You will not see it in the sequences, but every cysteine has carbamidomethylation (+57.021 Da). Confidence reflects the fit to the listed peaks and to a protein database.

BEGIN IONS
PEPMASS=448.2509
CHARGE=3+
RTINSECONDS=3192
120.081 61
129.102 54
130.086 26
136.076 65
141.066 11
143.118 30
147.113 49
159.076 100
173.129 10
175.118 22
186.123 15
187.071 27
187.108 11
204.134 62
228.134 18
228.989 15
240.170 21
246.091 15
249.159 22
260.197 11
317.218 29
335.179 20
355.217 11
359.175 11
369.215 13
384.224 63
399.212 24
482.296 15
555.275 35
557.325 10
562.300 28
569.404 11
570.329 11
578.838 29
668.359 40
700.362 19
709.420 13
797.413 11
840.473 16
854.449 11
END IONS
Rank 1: DAPK[Methyl]ELLNMIGK
Confidence: leaning
Alternatives: DAPKE[Methyl]LLNMIGK, doubtful
The doubt is over which residue is modified.
Precursor neutral mass: 1341.731 Da
Matched peaks (top candidate): 129.10 is y1-H2O, 130.09 is y1-NH3, 147.11 is y1, 159.08 is a2, 186.12 is y2-H2O, 187.07 is b2, 187.11 is y2-NH3, 204.13 is y2, 228.13 is internal LN, 240.17 is internal PK[Methyl], 246.09 is internal NM, 317.22 is y3, 359.18 is internal LNM, 369.22 is internal PK[Methyl]E, 482.30 is internal PK[Methyl]EL, 555.28 is b5, 562.30 is y5, 570.33 is y10-NH3 2+, 578.84 is y10 2+, 668.36 is b6, 709.42 is internal PK[Methyl]ELLN

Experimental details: The sample: organism: Metallosphaera javensis and Candidatus Micrarchaeota ARM-1; material: whole cells; treatment: co-culture with symbiont ARM-1. Proteins were subjected to digestion with trypsin. The fragmentation method was HCD, and the measurements were made on Orbitrap Exploris 480.